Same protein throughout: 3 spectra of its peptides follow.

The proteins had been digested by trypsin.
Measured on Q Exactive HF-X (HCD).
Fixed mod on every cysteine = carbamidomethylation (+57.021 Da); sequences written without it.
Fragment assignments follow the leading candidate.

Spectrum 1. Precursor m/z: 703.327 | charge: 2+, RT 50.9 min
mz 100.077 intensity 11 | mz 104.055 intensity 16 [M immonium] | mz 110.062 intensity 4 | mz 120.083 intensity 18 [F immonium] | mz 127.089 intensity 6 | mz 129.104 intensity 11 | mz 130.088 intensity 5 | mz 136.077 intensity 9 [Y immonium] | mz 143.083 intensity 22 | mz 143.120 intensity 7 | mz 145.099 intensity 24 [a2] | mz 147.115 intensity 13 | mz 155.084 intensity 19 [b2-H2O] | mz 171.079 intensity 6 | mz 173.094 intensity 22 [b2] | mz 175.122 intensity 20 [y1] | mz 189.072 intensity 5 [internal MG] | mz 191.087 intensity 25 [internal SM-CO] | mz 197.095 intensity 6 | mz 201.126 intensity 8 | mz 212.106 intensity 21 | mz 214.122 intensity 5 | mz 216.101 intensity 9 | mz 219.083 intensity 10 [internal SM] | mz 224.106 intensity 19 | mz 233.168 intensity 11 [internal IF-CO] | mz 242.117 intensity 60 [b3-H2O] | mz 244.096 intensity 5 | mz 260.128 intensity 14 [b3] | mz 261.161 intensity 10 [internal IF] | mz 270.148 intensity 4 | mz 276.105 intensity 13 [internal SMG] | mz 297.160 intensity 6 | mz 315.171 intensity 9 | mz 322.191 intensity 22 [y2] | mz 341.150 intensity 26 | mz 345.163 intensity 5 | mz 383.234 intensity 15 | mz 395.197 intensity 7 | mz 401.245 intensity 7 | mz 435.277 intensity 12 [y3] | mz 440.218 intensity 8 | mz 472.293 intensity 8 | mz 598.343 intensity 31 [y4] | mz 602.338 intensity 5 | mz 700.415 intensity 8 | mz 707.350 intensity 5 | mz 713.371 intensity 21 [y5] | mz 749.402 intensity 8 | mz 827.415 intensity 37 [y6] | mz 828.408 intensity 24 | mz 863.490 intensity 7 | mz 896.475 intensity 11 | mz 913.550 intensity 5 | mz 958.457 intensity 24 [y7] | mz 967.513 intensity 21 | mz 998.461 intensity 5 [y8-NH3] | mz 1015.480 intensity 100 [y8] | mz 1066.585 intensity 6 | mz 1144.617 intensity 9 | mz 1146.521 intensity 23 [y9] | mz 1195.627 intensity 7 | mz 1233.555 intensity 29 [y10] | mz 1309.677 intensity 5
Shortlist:
#1 ATSMGMNDYIFR, 99%

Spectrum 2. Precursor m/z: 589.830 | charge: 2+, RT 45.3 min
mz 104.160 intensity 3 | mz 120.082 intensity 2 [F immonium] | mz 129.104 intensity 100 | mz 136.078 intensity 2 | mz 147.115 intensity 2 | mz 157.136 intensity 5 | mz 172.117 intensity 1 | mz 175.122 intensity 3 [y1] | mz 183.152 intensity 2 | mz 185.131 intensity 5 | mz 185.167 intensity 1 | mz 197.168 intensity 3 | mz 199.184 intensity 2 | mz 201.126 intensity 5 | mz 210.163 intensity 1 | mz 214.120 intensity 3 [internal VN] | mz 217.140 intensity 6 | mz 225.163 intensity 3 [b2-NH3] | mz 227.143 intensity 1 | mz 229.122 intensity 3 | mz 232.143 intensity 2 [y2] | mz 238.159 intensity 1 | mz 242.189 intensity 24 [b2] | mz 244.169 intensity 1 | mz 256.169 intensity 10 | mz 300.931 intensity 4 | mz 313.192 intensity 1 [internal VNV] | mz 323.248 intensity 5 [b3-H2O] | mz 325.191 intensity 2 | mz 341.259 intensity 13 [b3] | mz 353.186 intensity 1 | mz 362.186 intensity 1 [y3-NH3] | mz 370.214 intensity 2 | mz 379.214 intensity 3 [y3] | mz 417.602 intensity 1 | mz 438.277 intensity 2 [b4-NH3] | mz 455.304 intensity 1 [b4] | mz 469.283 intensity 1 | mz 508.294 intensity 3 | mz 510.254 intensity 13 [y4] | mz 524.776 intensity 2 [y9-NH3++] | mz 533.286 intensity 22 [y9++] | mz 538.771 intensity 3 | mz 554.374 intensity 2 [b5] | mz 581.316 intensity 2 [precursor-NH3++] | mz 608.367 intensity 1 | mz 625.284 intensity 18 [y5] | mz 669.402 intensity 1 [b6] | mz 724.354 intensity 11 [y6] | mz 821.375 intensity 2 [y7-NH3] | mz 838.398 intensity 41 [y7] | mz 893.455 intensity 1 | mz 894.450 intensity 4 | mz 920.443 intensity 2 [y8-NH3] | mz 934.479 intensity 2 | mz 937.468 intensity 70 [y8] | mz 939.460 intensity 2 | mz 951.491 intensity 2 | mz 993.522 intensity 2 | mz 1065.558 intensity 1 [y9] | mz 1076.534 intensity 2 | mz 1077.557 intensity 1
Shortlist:
#1 LKVNVDMFGR, 99%

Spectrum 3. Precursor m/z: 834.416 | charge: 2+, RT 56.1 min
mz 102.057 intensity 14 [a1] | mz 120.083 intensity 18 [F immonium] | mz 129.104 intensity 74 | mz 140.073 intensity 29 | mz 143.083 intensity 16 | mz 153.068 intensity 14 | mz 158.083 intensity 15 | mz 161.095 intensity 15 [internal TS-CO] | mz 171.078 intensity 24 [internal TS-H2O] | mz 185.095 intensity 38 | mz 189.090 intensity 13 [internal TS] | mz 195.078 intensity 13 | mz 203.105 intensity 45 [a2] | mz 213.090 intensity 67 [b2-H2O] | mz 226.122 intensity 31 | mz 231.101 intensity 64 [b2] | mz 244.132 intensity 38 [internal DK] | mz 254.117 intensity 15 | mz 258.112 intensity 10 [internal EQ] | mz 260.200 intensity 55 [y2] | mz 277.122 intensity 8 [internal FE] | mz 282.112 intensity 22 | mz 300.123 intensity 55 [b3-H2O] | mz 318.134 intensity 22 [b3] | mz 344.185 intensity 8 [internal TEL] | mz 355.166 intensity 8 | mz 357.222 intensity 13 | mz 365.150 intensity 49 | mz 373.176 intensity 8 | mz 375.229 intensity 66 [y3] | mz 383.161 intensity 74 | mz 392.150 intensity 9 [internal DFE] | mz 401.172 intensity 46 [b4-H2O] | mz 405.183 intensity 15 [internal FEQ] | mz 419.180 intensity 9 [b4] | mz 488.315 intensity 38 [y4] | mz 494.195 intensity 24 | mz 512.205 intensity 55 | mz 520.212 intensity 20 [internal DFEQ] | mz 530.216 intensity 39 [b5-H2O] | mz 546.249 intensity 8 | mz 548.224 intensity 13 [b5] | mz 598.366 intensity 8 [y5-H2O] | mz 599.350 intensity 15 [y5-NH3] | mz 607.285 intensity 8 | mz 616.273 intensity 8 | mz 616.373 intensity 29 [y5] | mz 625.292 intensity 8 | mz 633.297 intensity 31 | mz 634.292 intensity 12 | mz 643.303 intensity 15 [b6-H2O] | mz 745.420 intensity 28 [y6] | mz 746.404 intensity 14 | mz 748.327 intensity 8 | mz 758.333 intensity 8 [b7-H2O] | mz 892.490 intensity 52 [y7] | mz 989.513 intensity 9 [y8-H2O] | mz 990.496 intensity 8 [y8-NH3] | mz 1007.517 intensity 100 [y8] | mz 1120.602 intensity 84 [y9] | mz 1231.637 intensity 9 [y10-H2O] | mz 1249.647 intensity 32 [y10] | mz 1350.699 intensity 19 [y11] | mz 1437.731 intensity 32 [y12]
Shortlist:
#1 ETSTELDFEQIDKL, 99%

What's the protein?
Transcription termination/antitermination protein NusG (nusG, A0AAW8RAJ9, Carnobacterium divergens).

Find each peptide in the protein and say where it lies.
ATSMGMNDYIFR (31-42), LKVNVDMFGR (159-168), ETSTELDFEQIDKL (169-182).

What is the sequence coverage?
Coverage: 36 of 182 residues, 20%.